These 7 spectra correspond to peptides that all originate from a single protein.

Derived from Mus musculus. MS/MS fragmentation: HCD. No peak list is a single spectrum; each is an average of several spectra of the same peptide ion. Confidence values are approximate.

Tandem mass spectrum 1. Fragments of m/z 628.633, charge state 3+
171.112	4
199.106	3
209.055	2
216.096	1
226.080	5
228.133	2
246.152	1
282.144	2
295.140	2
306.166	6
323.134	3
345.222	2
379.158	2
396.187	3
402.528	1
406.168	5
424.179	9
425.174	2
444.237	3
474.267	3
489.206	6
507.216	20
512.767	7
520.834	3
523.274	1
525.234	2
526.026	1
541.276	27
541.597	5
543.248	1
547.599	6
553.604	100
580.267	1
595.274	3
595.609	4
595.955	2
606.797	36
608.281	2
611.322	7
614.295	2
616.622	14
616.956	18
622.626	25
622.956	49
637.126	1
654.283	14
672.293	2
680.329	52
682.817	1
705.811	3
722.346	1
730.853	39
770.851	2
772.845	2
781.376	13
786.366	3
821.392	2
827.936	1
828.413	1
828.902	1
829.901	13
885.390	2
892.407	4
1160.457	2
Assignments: 246.152 y(2), 345.222 y(3), 474.267 y(4), 611.322 y(5), 306.166 y(5)++, 444.237 y(7)++, 512.767 y(8)++, 541.276 y(9)++, 606.797 y(10)++, 680.329 y(11)++, 730.853 y(12)++, 781.376 y(13)++, 829.901 y(14)++, 553.604 y(14)+++, 226.080 b(2), 323.134 b(3), 424.179 b(4), 672.293 b(6), 705.811 b(12)++, 722.346 y(12)-NH3++, 821.392 y(14)-NH3++, 209.055 b(2)-NH3, 406.168 b(4)-H2O, 507.216 b(5)-H2O, 654.283 b(6)-H2O, 295.140 a(3), 396.187 a(4), 622.626 precursor-H2O+++, 622.956 precursor-NH3+++, 171.112 internal-VA, 199.106 internal-PT, 543.248 internal-YLHE
Candidate: E[-18.0106]NPTTFMGHYLHEVAR - 99%

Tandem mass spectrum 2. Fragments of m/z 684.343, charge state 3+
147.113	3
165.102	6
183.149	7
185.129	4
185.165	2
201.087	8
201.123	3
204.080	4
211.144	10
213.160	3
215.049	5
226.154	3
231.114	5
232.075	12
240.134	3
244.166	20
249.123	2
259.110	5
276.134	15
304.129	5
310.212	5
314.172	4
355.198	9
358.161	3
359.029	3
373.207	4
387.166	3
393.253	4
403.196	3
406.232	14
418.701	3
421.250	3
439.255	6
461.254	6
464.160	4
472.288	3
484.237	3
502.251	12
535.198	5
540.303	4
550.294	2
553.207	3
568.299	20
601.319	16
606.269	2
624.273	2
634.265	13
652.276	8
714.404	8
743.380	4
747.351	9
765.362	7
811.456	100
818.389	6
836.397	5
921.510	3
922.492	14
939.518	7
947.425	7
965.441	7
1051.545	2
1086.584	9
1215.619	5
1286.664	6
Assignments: 147.113 y(1), 244.166 y(2), 373.207 y(3), 502.251 y(4), 601.319 y(5), 714.404 y(6), 811.456 y(7), 406.232 y(7)++, 939.518 y(8), 1086.584 y(9), 1215.619 y(10), 1286.664 y(11), 232.075 b(2), 553.207 b(5), 652.276 b(6), 765.362 b(7), 836.397 b(8), 965.441 b(9), 226.154 y(2)-H2O, 355.198 y(3)-H2O, 484.237 y(4)-H2O, 921.510 y(8)-H2O, 922.492 y(8)-NH3, 461.254 y(8)-H2O++, 535.198 b(5)-H2O, 634.265 b(6)-H2O, 747.351 b(7)-H2O, 818.389 b(8)-H2O, 947.425 b(9)-H2O, 204.080 a(2), 624.273 a(6), 183.149 internal-PL-CO, 185.129 internal-LA, 185.165 internal-VL-CO, 201.087 internal-AE, 201.123 internal-TV, 211.144 internal-PL, 213.160 internal-VL, 276.134 internal-FQ, 310.212 internal-PLV, 314.172 internal-LAE, 358.161 internal-VEE, 439.255 internal-PLVE, 568.299 internal-PLVEE
Candidate: AC[+57.0215]YGTVLAEFQPLVEEPK - 99%

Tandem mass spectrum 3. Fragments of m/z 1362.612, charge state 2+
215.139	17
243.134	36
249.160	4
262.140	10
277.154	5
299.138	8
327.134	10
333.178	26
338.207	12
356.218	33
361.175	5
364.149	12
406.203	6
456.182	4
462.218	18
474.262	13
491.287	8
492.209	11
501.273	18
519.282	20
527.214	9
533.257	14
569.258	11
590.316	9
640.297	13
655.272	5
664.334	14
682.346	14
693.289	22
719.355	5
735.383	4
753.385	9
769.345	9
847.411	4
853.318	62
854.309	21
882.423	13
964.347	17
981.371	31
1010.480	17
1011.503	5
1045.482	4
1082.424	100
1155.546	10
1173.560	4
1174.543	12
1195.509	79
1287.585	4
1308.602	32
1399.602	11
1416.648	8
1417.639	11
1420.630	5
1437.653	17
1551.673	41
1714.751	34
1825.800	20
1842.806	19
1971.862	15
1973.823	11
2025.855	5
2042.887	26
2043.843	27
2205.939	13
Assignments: 262.140 y(2), 333.178 y(3), 462.218 y(4), 533.257 y(5), 693.289 y(6), 853.318 y(7), 981.371 y(8), 1082.424 y(9), 1195.509 y(10), 1308.602 y(11), 1437.653 y(12), 1551.673 y(13), 1714.751 y(14), 1842.806 y(15), 1971.862 y(16), 2042.887 y(17), 2205.939 y(18), 243.134 b(2), 356.218 b(3), 519.282 b(4), 682.346 b(5), 753.385 b(6), 882.423 b(7), 1010.480 b(8), 1173.560 b(9), 1287.585 b(10), 1416.648 b(11), 964.347 y(8)-NH3, 1420.630 y(12)-NH3, 1825.800 y(15)-NH3, 2025.855 y(17)-NH3, 338.207 b(3)-H2O, 501.273 b(4)-H2O, 664.334 b(5)-H2O, 735.383 b(6)-H2O, 1155.546 b(9)-H2O, 1399.602 b(11)-NH3, 215.139 a(2), 491.287 a(4), 249.160 internal-LY-CO, 277.154 internal-LY, 299.138 internal-YY-CO, 327.134 internal-YY, 364.149 internal-YAE, 492.209 internal-YAEQ, 527.214 internal-YYAE, 854.309 y(7) isotope, 1417.639 b(11) isotope
Candidate: ELLYYAEQYNEILTQC[+57.0215]C[+57.0215]AEADK - 99%

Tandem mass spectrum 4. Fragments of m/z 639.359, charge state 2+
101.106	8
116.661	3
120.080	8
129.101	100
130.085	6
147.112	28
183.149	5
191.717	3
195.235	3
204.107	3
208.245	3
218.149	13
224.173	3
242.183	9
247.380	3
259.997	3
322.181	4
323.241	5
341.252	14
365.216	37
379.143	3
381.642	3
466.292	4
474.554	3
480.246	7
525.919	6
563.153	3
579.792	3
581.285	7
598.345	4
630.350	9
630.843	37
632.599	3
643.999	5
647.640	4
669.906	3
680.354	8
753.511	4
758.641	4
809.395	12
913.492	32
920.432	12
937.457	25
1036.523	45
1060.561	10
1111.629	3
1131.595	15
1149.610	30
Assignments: 147.112 y(1), 218.149 y(2), 365.216 y(3), 480.246 y(4), 581.285 y(5), 680.354 y(6), 809.395 y(7), 937.457 y(8), 1036.523 y(9), 1149.610 y(10), 242.183 b(2), 341.252 b(3), 598.345 b(5), 913.492 b(8), 1060.561 b(9), 1131.595 b(10), 129.101 y(1)-H2O, 130.085 y(1)-NH3, 920.432 y(8)-NH3, 224.173 b(2)-H2O, 323.241 b(3)-H2O, 101.106 a(1), 630.350 precursor-H2O++, 630.843 precursor-NH3++, 120.080 imm F
Candidate: KLVQEVTDFAK - 99%

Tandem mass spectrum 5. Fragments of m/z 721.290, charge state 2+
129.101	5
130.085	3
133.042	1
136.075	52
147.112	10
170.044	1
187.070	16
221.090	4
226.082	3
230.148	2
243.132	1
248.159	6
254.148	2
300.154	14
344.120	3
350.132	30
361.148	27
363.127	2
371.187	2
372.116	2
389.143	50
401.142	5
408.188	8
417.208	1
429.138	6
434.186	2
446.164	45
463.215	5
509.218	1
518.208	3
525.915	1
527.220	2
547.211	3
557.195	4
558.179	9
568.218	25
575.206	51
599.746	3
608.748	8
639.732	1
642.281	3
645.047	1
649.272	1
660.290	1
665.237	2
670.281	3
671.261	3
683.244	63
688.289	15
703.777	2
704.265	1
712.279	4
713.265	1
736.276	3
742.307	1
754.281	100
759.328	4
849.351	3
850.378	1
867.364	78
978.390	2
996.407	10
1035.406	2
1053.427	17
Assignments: 147.112 y(1), 248.159 y(2), 408.188 y(3), 568.218 y(4), 683.244 y(5), 754.281 y(6), 867.364 y(7), 434.186 y(7)++, 996.407 y(8), 1053.427 y(9), 527.220 y(9)++, 608.748 y(10)++, 226.082 b(2), 389.143 b(3), 446.164 b(4), 575.206 b(5), 688.289 b(6), 759.328 b(7), 129.101 y(1)-H2O, 130.085 y(1)-NH3, 230.148 y(2)-H2O, 665.237 y(5)-H2O, 736.276 y(6)-H2O, 849.351 y(7)-H2O, 978.390 y(8)-H2O, 518.208 y(9)-H2O++, 599.746 y(10)-H2O++, 372.116 b(3)-NH3, 429.138 b(4)-NH3, 557.195 b(5)-H2O, 558.179 b(5)-NH3, 670.281 b(6)-H2O, 671.261 b(6)-NH3, 361.148 a(3), 547.211 a(5), 660.290 a(6), 712.279 precursor-H2O++, 187.070 internal-GE, 221.090 internal-YG, 243.132 internal-EL, 300.154 internal-GEL, 350.132 internal-YGE, 371.187 internal-GELA, 463.215 internal-YGEL, 133.042 imm C(cam), 136.075 imm Y
Candidate: E[-18.0106]NYGELADC[+57.0215]C[+57.0215]TK - 99%

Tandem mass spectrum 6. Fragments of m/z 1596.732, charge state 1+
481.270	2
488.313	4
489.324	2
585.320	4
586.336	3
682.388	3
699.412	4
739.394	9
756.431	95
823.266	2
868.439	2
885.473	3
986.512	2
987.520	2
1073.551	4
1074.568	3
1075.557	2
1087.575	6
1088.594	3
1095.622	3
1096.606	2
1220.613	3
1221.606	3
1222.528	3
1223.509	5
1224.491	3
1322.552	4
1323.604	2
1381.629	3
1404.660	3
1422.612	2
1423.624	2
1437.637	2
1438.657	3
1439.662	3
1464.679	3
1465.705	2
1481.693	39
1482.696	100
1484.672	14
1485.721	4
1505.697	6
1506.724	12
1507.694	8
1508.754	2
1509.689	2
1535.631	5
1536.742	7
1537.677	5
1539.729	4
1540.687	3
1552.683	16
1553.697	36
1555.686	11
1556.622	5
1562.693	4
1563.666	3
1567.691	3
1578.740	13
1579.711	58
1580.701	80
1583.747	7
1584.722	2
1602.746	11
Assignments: 488.313 y(4), 699.412 y(6), 756.431 y(7), 885.473 y(8), 986.512 y(9), 1073.551 y(10), 1220.613 y(11), 1481.693 y(13), 1422.612 b(13), 739.394 y(7)-NH3, 868.439 y(8)-NH3, 1464.679 y(13)-NH3, 1579.711 precursor-NH3, 489.324 y(4) isotope, 987.520 y(9) isotope, 1074.568 y(10) isotope, 1075.557 y(10) 2nd isotope, 1221.606 y(11) isotope, 1423.624 b(13) isotope, 1465.705 y(13)-NH3 isotope, 1580.701 precursor-NH3 isotope
Candidate: DTC[+57.0215]FSTEGPNLVTR - 99%

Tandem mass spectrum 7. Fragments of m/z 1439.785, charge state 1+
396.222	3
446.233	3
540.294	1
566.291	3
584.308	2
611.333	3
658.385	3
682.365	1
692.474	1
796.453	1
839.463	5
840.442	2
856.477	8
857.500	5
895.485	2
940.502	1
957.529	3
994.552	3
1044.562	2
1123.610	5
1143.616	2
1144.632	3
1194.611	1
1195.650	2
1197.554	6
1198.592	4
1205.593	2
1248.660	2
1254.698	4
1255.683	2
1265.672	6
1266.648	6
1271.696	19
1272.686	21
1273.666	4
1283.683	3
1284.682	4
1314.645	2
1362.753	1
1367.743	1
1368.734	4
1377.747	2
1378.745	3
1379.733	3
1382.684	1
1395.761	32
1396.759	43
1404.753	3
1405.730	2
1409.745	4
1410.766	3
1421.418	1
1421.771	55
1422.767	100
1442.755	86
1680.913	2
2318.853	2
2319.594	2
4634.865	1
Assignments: 446.233 y(4), 658.385 y(6), 856.477 y(8), 957.529 y(9), 1044.562 y(10), 1143.616 y(11), 1271.696 y(12), 1368.734 y(13), 396.222 b(4), 584.308 b(6), 895.485 b(9), 994.552 b(10), 1123.610 b(11), 1194.611 b(12), 1265.672 b(13), 839.463 y(8)-NH3, 940.502 y(9)-NH3, 1248.660 b(13)-NH3, 1421.771 precursor-H2O, 1422.767 precursor-NH3, 540.294 internal-PTLVE, 611.333 internal-PTLVEA, 1144.632 y(11) isotope, 1272.686 y(12) isotope
Candidate: APQVSTPTLVEAAR - 99%

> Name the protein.
Albumin (Alb, P07724).

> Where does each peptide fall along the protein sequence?
KLVQEVTDFAK (65-75), ENYGELADCCTK (106-117), ENPTTFMGHYLHEVAR (153-168), ELLYYAEQYNEILTQCCAEADK (177-198), ACYGTVLAEFQPLVEEPK (392-409), APQVSTPTLVEAAR (439-452), DTCFSTEGPNLVTR (589-602).

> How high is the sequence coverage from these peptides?
Together they cover 107 out of 608 residues (18%).